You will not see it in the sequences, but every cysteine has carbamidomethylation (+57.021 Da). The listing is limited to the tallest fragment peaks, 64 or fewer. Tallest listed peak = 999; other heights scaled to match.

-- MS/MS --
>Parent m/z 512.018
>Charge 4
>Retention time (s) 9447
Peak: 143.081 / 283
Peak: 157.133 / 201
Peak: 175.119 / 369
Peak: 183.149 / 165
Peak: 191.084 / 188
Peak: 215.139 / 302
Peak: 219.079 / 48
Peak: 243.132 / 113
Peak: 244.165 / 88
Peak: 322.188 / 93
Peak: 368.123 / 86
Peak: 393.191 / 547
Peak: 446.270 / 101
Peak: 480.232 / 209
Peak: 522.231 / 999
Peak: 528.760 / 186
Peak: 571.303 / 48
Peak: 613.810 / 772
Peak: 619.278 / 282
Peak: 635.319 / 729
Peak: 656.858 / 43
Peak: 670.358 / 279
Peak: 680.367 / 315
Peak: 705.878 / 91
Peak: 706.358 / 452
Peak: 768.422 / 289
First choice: FKRGPEDEPIGLALESMR
Conf.: 90%
Molecular formula: C89H145N25O28S | Monoisotopic mass: 2044.0412 Da | Explained intensity: 73% | Bond coverage: 8 of 17 | Source protein: Lipase (PP_2083, Q88L52) | Residues: 202-219 | Neutral mass: 2044.043 Da | Order taken from the database: F1-E8, I10-G11, S16-M17
Annotated peaks:
y1 175.119
int SM-CO 191.084
int LE-CO 215.139
int SM 219.079
int LE 243.132
y3 393.191
b8^2 480.232
y4 522.231
b9^2 528.760
b11^2 613.810
y5 635.319
b12^2 670.358
b13^2 705.878
y6 706.358

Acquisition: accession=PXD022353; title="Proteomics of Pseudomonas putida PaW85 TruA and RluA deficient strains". The sample was prepared from Pseudomonas putida KT2440. Experimental condition: strain: PaW85 (KT2440 isogenic); material: whole cells; genotype: wild type; medium: M9 glucose + casamino acids; time: mid-log phase. The sample was digested using trypsin. The mass spectrometer used for acquisition was LTQ Orbitrap XL.